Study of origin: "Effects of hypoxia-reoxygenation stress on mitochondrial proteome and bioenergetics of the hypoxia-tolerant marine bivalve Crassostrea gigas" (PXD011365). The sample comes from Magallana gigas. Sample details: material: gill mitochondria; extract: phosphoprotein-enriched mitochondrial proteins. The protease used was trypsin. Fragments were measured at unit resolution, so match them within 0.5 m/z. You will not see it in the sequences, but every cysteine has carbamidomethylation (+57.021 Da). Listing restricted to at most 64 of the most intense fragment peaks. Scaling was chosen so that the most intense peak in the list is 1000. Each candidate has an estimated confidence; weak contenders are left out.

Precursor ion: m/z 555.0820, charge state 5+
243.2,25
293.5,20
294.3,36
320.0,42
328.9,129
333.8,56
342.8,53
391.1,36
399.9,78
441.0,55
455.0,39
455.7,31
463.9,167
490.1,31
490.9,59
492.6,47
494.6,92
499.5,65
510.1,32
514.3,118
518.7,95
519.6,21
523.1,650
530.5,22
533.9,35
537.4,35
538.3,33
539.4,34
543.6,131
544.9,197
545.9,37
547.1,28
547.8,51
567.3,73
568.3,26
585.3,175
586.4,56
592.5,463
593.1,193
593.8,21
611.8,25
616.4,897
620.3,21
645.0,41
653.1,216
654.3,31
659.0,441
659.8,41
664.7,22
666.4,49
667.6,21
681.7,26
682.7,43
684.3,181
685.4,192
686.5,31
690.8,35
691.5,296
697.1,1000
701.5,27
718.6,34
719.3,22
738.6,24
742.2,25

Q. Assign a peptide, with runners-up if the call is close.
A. ERVEAVNQADAIIHDTESKLEEFK
Confidence: near certain, 99%

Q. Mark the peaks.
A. y2 294.3; y16³⁺ 616.4; y17³⁺ 659.0; b4 514.3; b5 585.3; b6 684.3; b8²⁺ 463.9; b11²⁺ or y15³⁺ 592.5; b5 M+1 586.4

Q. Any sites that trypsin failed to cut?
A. Yes, 2: after R2 and K19.

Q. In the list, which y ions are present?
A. y2, y16 and y17.

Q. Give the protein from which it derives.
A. Stress-70 protein, mitochondrial (CGI_10016162, K1P9D0), residues 593 to 616 (shared; other genes: 7).